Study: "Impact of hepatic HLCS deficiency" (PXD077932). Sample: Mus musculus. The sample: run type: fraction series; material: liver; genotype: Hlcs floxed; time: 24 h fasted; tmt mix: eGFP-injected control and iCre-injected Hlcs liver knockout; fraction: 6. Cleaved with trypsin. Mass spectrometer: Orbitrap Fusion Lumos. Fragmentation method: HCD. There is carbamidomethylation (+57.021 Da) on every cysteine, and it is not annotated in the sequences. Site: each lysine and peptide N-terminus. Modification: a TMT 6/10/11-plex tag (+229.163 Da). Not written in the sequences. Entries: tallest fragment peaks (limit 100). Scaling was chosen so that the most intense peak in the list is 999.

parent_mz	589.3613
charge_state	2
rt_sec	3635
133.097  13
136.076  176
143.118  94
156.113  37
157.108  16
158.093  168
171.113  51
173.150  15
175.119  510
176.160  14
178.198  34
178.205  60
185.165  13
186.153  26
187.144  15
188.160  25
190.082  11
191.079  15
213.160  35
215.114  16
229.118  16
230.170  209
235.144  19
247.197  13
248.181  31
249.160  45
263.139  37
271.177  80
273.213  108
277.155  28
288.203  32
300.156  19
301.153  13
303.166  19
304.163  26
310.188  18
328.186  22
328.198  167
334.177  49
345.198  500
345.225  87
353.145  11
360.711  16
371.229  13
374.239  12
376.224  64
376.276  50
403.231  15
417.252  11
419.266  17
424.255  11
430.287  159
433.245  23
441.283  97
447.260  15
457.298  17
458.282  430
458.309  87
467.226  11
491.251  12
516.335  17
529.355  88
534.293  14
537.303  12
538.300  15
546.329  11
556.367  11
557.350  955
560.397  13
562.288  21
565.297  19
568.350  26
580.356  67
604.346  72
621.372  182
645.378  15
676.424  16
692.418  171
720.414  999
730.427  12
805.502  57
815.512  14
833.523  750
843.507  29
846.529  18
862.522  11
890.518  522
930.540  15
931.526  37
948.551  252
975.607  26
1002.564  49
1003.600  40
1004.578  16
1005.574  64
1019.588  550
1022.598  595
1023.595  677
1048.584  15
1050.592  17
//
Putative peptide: DIVYIGLR
Certainty: confident, 99%
Modified residues: only the fixed ones
Formula: C52[13C]4H93N12[15N]O14
Calculated monoisotopic mass: 1176.7069 Da
Intensity explained: 68%
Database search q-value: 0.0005
Protein match: Arginase-1 (Arg1, Q61176)
Residues: 173-180
Taxon: Mus musculus
Residues whose order the peaks leave open: none
Ion assignments:
m/z 136.08: imm(Y)
m/z 143.12: IG-CO internal
m/z 157.11: y1-H2O
m/z 158.09: y1-NH3
m/z 171.11: IG internal
m/z 175.12: y1
m/z 185.17: IV-CO internal
m/z 213.16: IV internal
m/z 230.17: cleaved tag
m/z 235.14: VY-CO internal
m/z 249.16: YI-CO internal
m/z 263.14: VY internal
m/z 271.18: y2-NH3
m/z 277.16: YI internal
m/z 288.20: y2
m/z 328.20: y3-NH3
m/z 334.18: YIG internal
m/z 345.20: b1
m/z 345.23: y3
m/z 376.22: IVY internal
m/z 430.29: a2
m/z 433.25: VYIG internal
m/z 441.28: y4-NH3
m/z 447.26: YIGL internal
m/z 458.28: b2
m/z 458.31: y4
m/z 529.36: a3
m/z 557.35: b3
m/z 580.36: parent-H2O++
m/z 604.35: y5-NH3
m/z 621.37: y5
m/z 692.42: a4
m/z 720.41: b4
m/z 833.52: y7
m/z 862.52: a6
m/z 890.52: b6
m/z 975.61: a7
m/z 1003.60: b7